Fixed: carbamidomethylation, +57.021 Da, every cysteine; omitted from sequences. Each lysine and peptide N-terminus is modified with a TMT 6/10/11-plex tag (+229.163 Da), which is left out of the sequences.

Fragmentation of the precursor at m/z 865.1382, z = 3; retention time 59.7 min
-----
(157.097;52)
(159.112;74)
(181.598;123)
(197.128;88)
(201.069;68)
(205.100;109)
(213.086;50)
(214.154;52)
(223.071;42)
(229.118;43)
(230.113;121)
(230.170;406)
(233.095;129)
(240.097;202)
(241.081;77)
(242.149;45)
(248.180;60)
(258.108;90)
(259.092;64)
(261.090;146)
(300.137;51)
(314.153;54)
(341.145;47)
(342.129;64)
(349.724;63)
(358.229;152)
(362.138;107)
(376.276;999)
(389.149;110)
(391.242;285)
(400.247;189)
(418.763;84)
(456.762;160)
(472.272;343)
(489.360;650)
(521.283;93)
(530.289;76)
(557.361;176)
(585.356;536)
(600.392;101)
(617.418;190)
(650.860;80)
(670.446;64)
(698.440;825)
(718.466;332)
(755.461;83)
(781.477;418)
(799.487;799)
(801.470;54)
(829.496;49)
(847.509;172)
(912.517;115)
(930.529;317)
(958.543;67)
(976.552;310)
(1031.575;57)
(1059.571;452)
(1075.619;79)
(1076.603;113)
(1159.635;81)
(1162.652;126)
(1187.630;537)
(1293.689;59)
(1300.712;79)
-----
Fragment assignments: 376.276 -> y1+ | 698.440 -> b4+ | 799.487 -> b5+ | 489.360 -> y2+ | 1187.630 -> b8+ | 585.356 -> b3+ | 1059.571 -> b7+ | 781.477 -> b5-H2O+ | 230.170 -> intact tag | 472.272 -> b2+ | 718.466 -> y4+ | 930.529 -> b6+ | 976.552 -> y6+ | 240.097 -> EQ-H2O internal | 617.418 -> y3+ | 557.361 -> a3+ | 847.509 -> y5+ | 358.229 -> b1+ | 261.090 -> ME internal | 233.095 -> TM internal | 1162.652 -> y8+ | 230.113 -> TQ internal | 912.517 -> b6-H2O+ | 389.149 -> MEQ internal | 205.100 -> TM-CO internal | 362.138 -> TME internal | 600.392 -> y3-NH3+ | 258.108 -> EQ internal | 1159.635 -> a8+ | 1300.712 -> b9+ | 1075.619 -> y7+ | 241.081 -> EE-H2O internal | 958.543 -> y6-H2O+ | 670.446 -> a4+ | 259.092 -> EE internal | 1293.689 -> y9+ | 1031.575 -> a7+ | 214.154 -> QI-CO internal | 829.496 -> y5-H2O+ | 242.149 -> QI internal | 229.118 -> VE internal
Best hit: QNLLTMEQIMSVEETQIK, probability 99%
PTMs: only the fixed ones
Matched intensity: 83%
Observed mass: 2592.393 Da

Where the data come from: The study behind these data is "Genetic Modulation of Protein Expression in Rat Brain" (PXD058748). The sample material stems from Rattus norvegicus. Sample details: material: whole brain. Enzymatic digestion was performed using trypsin. Instrument: Orbitrap Fusion; fragmentation: HCD.